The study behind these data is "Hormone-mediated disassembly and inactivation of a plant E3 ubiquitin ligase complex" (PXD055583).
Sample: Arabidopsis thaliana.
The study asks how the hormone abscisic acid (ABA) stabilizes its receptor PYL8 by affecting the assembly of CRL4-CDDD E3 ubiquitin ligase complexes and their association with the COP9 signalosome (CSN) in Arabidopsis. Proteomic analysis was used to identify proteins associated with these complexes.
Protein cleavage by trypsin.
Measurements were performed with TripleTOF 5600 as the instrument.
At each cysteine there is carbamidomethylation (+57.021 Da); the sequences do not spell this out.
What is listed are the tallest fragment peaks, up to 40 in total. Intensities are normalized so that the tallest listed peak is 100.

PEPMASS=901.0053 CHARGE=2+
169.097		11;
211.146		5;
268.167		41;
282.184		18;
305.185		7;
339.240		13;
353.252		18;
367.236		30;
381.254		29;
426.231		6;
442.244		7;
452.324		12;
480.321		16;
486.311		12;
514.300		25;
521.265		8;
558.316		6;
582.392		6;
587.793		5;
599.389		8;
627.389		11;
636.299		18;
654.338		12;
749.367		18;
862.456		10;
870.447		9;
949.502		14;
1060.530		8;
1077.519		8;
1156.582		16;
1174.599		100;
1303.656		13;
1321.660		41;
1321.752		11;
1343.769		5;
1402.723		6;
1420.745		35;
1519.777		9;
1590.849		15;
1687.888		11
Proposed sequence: IPAVVFPQSLLDTDASK, 0.99
Modified residues: none | Elemental formula: C82H133N19O26 | Calculated monoisotopic mass: 1799.9669 Da | Precursor error: +16.2 ppm | Share of listed intensity explained: 78% | Measured neutral mass: 1799.996 Da
Fragment ions: 1174.599 = y(11), 268.167 = int(PAV), 1321.660 = y(12), 1420.745 = y(13), 367.236 = int(PAVV), 381.254 = b(4), 636.299 = y(6), 749.367 = y(7), 282.184 = b(3), 480.321 = b(5), 1156.582 = y(11)-H2O, 1590.849 = y(15), 949.502 = y(9), 1303.656 = y(12)-H2O, 452.324 = a(5), 1687.888 = y(16), 169.097 = int(PA), 627.389 = b(6), 862.456 = y(8), 1519.777 = y(14), 521.265 = y(5), 1060.530 = y(10)-NH3, 305.185 = y(3), 1402.723 = y(13)-H2O, 211.146 = b(2), 587.793 = y(11)++